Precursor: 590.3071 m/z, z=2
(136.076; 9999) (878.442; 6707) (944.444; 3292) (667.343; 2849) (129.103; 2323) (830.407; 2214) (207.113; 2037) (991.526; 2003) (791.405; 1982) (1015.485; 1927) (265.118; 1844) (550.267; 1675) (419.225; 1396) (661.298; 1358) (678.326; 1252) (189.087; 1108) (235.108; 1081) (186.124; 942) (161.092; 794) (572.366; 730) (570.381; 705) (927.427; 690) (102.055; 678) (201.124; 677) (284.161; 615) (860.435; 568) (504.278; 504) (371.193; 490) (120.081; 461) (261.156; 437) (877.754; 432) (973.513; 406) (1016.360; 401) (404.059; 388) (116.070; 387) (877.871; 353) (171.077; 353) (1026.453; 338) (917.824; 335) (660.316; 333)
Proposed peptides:
  STISLQMGTNK (confidence 0.99)
Modifications: none
Calculated monoisotopic mass: 1178.5965 Da
Precursor mass error: +2.6 ppm
Bond coverage: 7 of 10
Peak labels:
(136.076; 9999) [none] (878.442; 6707) [y8] (944.444; 3292) [none] (667.343; 2849) [none] (129.103; 2323) [y1-H2O] (830.407; 2214) [none] (207.113; 2037) [none] (991.526; 2003) [y9] (791.405; 1982) [y7] (1015.485; 1927) [b10-H2O] (265.118; 1844) [none] (550.267; 1675) [y5] (419.225; 1396) [y4] (661.298; 1358) [y6-NH3] (678.326; 1252) [y6] (189.087; 1108) [b2] (235.108; 1081) [none] (186.124; 942) [none] (161.092; 794) [a2] (572.366; 730) [none] (570.381; 705) [none] (927.427; 690) [none] (102.055; 678) [none] (201.124; 677) [internal IS] (284.161; 615) [b3-H2O] (860.435; 568) [y8-H2O] (504.278; 504) [none] (371.193; 490) [b4-H2O] (120.081; 461) [none] (261.156; 437) [y2] (877.754; 432) [none] (973.513; 406) [y9-H2O] (1016.360; 401) [none] (404.059; 388) [none] (116.070; 387) [none] (877.871; 353) [none] (171.077; 353) [b2-H2O] (1026.453; 338) [none] (917.824; 335) [none] (660.316; 333) [y6-H2O]

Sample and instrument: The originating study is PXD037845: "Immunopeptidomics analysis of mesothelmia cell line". Source organism: Homo sapiens. Enzyme: none (no digestion step). Instrument | Orbitrap Fusion.